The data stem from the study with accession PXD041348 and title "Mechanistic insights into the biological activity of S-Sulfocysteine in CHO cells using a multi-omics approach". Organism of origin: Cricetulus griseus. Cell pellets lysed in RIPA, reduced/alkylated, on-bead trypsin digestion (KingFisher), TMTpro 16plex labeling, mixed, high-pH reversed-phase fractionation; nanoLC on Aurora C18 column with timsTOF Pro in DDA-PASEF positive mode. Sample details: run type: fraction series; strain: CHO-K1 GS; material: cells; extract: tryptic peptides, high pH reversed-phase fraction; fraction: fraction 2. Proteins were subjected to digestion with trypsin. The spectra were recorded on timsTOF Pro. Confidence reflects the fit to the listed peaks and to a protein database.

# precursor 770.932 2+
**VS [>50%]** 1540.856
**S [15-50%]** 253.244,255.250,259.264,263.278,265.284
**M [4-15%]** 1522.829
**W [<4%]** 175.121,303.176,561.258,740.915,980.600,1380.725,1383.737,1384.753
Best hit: [TMTpro]-K[TMTpro]QDEEQR
Certainty: tentative
Explained peaks: 175.12 = y1 | 303.18 = y2 | 561.26 = y4 | 980.60 = b3 | 1540.86 = parent